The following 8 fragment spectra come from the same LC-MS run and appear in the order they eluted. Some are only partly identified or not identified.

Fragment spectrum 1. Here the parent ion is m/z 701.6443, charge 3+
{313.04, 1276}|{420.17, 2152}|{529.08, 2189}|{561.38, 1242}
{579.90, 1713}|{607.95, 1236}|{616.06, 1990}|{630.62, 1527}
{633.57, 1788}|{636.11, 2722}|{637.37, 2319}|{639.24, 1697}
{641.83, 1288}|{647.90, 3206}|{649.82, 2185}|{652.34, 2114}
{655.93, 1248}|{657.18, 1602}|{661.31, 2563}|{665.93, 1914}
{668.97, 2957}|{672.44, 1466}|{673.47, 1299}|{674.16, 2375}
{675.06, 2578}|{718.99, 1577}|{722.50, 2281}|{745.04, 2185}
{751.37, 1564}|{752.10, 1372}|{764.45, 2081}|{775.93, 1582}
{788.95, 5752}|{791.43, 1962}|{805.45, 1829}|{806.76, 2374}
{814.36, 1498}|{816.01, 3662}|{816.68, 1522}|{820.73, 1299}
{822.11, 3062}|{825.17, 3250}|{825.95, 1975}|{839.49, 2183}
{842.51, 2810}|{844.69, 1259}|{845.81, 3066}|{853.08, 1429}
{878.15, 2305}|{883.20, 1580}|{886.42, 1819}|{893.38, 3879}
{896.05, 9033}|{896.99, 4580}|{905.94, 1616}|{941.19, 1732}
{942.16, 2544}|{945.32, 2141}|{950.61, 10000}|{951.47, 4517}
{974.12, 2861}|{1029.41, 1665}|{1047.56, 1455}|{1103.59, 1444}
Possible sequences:
1. (fo)-KGVC(cam)EETSGAYEKTDTDGK (prob. 60%)
2. K(fo)GVC(cam)EETSGAYEKTDTDGK (prob. 25%)
3. something else (prob. 15%)
Assignments under the best match:
b3	313.04
y4	420.17
y9++	529.08
y6 or y12++	636.11
y14++	751.37
y7	764.45
b7-H2O	814.36
y15++	816.01
b15++	842.51
y8	893.38
y16++	896.05
y17++	945.32
b17++	950.61
y18++	974.12
b10	1047.56

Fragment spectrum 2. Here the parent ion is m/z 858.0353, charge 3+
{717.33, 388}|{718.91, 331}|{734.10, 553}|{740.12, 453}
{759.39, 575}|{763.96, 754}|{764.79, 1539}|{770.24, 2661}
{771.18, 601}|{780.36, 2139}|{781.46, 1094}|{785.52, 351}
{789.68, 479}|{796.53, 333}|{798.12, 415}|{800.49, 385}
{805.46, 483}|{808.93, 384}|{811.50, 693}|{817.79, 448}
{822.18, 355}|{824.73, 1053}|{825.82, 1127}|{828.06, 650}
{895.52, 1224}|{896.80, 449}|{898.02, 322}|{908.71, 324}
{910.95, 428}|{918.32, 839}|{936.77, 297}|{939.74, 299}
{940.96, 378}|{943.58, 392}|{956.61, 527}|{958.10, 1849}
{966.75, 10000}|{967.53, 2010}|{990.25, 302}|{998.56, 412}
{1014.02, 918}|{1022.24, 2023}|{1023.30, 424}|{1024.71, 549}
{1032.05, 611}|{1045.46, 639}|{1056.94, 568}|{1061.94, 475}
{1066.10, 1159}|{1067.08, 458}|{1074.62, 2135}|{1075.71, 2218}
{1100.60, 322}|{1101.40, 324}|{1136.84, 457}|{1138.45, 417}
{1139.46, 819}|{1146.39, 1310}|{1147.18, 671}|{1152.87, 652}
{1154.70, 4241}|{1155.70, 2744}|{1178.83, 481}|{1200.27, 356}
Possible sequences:
1. TYC(cam)SEPEKVDKD(-h2o)NEDFQESNR (prob. 40%)
2. TYC(cam)SEPEKVD(-h2o)KDNEDFQESNR (prob. 35%)
3. TYC(cam)SEPE(-h2o)KVDKDNEDFQESNR (prob. 10%)
4. something else (prob. 15%)
Assignments under the best match:
y19+++	770.24
y6	780.36
y6 13C	781.46
y20+++	824.73
y7	895.52
y15++	918.32
y16++	966.75
y18++	1074.62
y9	1138.45
y19++	1154.70

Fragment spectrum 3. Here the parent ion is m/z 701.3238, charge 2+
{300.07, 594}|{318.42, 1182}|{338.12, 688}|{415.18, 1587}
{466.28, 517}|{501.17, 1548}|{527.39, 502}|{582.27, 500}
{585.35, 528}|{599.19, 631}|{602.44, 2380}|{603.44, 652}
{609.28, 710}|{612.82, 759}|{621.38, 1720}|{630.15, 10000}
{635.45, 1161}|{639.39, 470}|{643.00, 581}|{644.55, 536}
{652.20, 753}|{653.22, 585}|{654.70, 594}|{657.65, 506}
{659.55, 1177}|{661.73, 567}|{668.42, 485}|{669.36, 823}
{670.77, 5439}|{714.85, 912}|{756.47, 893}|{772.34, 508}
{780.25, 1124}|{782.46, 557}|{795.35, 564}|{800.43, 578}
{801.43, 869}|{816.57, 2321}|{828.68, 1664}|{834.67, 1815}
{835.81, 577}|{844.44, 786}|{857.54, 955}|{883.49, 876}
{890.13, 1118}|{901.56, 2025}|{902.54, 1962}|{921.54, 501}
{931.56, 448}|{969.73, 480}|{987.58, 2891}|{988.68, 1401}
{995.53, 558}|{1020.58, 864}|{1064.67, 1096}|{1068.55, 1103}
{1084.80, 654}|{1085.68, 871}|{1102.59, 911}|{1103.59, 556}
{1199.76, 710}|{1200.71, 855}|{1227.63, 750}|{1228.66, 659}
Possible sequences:
1. (fo)-DRDGNTLTYYR (prob. 85%)
2. something else (prob. 15%)
Elemental formula: C59H88N18O22
Assignments:
b3	415.18
y4-NH3	585.35
y4	602.44
y4 13C	603.44
y10++	630.15
b6-H2O	669.36
b7-H2O	782.46
b7	800.43
y6	816.57
b8-H2O	883.49
b8	901.56
y8-H2O	969.73
y8	987.58
y8 13C	988.68
b9	1064.67
y9-NH3	1085.68
y9	1102.59
y9 13C	1103.59
b10	1227.63
b10 13C	1228.66

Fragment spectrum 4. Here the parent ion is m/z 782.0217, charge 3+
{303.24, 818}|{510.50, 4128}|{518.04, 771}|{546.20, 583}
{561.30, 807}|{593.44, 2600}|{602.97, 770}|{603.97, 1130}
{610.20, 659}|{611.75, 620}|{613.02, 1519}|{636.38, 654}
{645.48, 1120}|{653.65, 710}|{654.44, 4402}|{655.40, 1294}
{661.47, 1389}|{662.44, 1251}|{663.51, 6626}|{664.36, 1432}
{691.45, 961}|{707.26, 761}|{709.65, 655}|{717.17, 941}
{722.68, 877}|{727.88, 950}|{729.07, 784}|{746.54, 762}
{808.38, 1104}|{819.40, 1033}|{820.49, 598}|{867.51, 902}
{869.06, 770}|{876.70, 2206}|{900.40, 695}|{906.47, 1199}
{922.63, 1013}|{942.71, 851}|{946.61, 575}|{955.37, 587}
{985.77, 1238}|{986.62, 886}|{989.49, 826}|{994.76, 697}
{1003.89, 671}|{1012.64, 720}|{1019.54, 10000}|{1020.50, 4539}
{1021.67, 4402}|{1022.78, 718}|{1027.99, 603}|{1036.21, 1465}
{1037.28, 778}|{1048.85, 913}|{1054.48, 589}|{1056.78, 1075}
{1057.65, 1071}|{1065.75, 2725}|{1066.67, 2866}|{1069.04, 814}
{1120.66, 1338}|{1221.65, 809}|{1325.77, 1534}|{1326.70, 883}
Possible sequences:
1. GRPGPQPW(ox)C(cam)ATTPNFDQDQR (prob. 50%)
2. GRPGPQP(ox)WC(cam)ATTPNFDQDQR (prob. 15%)
3. GRP(ox)GPQPWC(cam)ATTPNFDQDQR (prob. 5%)
4. something else (prob. 30%)
Assignments under the best match:
y2	303.24
y8++	510.50
b6	593.44
b11-H2O++	603.97
b11++	613.02
b12-H2O++	654.44
y5	661.47
b12++	663.51
y6	808.38
y14-H2O++	867.51
y14++	876.70
y7	922.63
b18-H2O++	1012.64
y8	1019.54
y8 13C	1020.50
y9	1120.66
y10	1221.65
b12	1325.77
b12 13C	1326.70

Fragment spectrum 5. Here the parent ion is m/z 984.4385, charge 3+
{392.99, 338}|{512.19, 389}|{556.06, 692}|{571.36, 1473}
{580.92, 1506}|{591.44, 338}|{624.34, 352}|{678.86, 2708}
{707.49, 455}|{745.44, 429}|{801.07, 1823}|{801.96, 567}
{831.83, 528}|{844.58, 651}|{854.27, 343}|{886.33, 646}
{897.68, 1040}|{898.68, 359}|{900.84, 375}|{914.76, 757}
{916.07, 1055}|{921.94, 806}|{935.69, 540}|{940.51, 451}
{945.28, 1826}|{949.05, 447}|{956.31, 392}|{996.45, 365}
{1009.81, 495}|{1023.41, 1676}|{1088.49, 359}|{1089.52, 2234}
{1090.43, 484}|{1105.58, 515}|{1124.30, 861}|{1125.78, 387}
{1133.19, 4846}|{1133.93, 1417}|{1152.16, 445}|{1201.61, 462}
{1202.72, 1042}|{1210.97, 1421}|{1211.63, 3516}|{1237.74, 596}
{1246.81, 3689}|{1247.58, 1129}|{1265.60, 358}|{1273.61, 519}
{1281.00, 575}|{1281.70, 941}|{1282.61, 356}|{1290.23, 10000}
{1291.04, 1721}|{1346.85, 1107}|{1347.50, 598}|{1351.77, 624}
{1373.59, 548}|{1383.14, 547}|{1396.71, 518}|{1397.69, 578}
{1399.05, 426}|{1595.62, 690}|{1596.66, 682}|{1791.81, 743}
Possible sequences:
1. TSALSAK(fo)SC(cam)ESNSPFPVHPGTAEC(cam)C(cam)TK (prob. 75%)
2. TSALSAKS(fo)C(cam)ESNSPFPVHPGTAEC(cam)C(cam)TK (prob. 10%)
3. something else (prob. 15%)
Assignments under the best match:
y9++	512.19
y10++	580.92
y12++	678.86
y14++	801.07
y15++	844.58
y25-H2O+++ or y25-NH3+++	916.07
y25+++	921.94
y9	1023.41
y19++	1089.52
y20-H2O++ or y20-NH3++	1124.30
y20++	1133.19
y21++	1210.97
y22++	1246.81
y23++	1290.23
y24++	1346.85
b13	1351.77
b15	1595.62
b15 13C	1596.66
b17	1791.81

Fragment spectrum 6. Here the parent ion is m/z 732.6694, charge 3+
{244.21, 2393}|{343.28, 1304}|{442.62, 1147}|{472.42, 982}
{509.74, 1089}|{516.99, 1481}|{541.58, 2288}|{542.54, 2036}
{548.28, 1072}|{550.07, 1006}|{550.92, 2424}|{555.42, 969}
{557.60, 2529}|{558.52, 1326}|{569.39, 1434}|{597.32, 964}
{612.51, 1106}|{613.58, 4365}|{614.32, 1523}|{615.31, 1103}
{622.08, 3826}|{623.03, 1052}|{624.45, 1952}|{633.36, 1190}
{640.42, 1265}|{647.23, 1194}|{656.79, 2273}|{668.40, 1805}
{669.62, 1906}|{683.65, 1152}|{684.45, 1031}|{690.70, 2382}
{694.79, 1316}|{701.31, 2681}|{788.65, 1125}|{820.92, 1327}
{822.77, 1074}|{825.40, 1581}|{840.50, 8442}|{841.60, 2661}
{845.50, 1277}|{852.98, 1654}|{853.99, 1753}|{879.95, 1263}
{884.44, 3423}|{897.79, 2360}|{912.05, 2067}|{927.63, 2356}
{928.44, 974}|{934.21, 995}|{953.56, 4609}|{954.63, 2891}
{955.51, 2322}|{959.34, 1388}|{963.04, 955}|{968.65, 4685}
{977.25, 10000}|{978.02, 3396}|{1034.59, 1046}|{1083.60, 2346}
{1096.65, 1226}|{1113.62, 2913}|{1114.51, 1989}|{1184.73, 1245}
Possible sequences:
1. KC(cam)SYTEDAQC(cam)IDGT(-h2o)IEVPK (prob. 50%)
2. KC(cam)SYTEDAQC(cam)ID(-h2o)GTIEVPK (prob. 30%)
3. KC(cam)SYTEDAQC(cam)IDGTIE(-h2o)VPK (prob. 10%)
Assignments under the best match:
y2	244.21
y3	343.28
y4	472.42
y10++	557.60
b10-H2O++	613.58
b5	640.42
y12++	656.79
y6	668.40
y8	840.50
y8 13C	841.60
b15-H2O++	853.99
b7	884.44
b16++	927.63
y9	953.56
b17++	977.25
y18++	1034.59
b9	1083.60
y10	1113.62
y10 13C	1114.51

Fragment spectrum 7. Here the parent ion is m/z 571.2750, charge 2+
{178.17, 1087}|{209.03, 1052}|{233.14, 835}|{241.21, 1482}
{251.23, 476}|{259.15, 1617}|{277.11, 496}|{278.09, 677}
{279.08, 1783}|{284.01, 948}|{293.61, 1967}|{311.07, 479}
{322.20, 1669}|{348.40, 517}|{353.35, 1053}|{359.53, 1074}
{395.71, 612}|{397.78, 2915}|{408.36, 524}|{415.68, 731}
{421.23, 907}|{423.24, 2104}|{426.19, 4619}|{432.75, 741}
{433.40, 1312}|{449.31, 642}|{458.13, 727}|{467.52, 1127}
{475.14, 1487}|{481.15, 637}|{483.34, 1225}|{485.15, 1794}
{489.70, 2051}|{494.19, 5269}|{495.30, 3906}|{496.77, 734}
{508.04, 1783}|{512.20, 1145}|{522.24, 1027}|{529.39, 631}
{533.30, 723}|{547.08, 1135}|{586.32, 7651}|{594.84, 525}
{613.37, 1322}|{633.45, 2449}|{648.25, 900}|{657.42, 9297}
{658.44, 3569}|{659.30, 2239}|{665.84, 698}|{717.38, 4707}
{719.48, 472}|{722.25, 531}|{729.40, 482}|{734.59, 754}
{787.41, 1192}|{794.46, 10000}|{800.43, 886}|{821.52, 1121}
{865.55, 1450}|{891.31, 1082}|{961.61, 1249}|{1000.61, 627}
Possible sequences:
1. (fo)-TFAHYATFR (prob. 80%)
2. something else (prob. 20%)
Assignments:
b2-H2O	259.15
b2	277.11
y2	322.20
b3	348.40
y6++	397.78
y3	423.24
y7++	433.40
b4	485.15
y4	494.19
b5	648.25
y5	657.42
y5 13C	658.44
b6	719.48
y6	794.46
y7	865.55

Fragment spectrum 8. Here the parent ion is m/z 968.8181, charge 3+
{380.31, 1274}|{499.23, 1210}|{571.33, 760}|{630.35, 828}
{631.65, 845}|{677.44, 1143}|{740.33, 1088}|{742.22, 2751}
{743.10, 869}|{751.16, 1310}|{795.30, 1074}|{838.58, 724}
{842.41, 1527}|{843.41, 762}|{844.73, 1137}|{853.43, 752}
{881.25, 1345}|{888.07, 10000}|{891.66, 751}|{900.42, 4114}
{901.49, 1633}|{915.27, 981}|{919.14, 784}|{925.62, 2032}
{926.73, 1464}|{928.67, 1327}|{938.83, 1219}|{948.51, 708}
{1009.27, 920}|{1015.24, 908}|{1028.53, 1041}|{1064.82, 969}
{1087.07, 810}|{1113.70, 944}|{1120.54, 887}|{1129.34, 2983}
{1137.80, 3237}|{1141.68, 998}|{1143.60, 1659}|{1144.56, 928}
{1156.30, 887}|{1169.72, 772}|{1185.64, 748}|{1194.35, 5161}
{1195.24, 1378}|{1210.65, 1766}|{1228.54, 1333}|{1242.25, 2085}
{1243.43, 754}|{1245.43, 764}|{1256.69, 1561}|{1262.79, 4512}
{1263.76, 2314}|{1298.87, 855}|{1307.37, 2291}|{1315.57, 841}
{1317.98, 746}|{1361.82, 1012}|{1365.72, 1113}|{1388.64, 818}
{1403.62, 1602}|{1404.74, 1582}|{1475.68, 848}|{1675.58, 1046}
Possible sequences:
1. ELHHLQEQNVSNAFLDKGEFYIGSK as its M+1 isotope (prob. 98%)
Elemental formula: C130H195N35O41
Assignments:
b3	380.31
b4-H2O	499.23
b5	630.35
b6-H2O	740.33
b13++	751.16
y14++	795.30
y15++	838.58
y22+++	842.41
b15++	881.25
y16++ or y23+++	888.07
y8	900.42
y8 13C	901.49
y24+++	925.62
b16++	938.83
y18++	1009.27
y9	1028.53
b9 or y20-NH3++	1129.34
y20++	1137.80
y10	1143.60
y10 13C	1144.56
y21++	1194.35
b10-H2O	1210.65
b10	1228.54
y11	1256.69
y22++	1262.79
b22++	1307.37
b11	1315.57
y12	1403.62
y12 13C	1404.74

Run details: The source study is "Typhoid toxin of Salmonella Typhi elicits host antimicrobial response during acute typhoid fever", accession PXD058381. Biological source: Homo sapiens. The sample: material: blood plasma, immunodepleted of 14 abundant proteins. Proteolysis: trypsin. Acquisition: CID on LTQ Orbitrap Elite. The fragment scans are low resolution (about ±0.5 m/z).